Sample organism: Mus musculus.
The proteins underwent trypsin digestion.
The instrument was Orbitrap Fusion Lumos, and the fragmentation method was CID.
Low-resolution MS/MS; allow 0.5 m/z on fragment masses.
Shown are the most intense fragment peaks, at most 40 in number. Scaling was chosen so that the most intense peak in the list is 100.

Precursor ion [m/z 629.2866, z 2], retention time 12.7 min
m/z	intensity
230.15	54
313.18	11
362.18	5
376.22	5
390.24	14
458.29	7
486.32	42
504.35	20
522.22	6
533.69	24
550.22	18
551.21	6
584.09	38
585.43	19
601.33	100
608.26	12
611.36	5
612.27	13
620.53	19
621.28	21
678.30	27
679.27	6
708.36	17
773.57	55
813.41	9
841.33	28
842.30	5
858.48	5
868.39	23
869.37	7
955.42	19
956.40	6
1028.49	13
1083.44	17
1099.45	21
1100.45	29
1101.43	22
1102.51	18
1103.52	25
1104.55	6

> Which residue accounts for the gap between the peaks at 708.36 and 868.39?
For a gap of 160.03, the match is cysteine (C) with carbamidomethylation, with residue mass 160.03.

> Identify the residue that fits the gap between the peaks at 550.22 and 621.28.
Measured gap 71.06 versus residue mass 71.04: a match to alanine (A).

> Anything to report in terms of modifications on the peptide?
Yep: a TMT 6/10/11-plex tag on the N-terminus, carbamidomethylation on C1 and carbamidomethylation on C2.

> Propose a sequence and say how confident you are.
[TMT6plex]-C[Carbamidomethyl]C[Carbamidomethyl]AGYNQR
Estimated probability: 0.99

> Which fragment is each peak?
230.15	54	unassigned
313.18	11	unassigned
362.18	5	a1
376.22	5	unassigned
390.24	14	b1
458.29	7	unassigned
486.32	42	unassigned
504.35	20	unassigned
522.22	6	a2
533.69	24	unassigned
550.22	18	b2
551.21	6	b2 isotope
584.09	38	unassigned
585.43	19	unassigned
601.33	100	unassigned
608.26	12	unassigned
611.36	5	unassigned
612.27	13	unassigned
620.53	19	p-H2O(2+)
621.28	21	b3
678.30	27	b4
679.27	6	b4 isotope
708.36	17	y6
773.57	55	unassigned
813.41	9	a5
841.33	28	b5
842.30	5	b5 isotope
858.48	5	unassigned
868.39	23	y7
869.37	7	y7 isotope
955.42	19	b6
956.40	6	b6 isotope
1028.49	13	unassigned
1083.44	17	b7
1099.45	21	unassigned
1100.45	29	unassigned
1101.43	22	unassigned
1102.51	18	unassigned
1103.52	25	unassigned
1104.55	6	unassigned

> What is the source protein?
Laminin subunit alpha-3 (Lama3, Q61789), residues 330 to 337.

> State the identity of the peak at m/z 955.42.
The identity of the m/z 955.42 peak is b6: the first 6 residues (CCAGYN), charge 1+.

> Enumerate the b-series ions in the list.
b1, b2, b3, b4, b5, b6 and b7.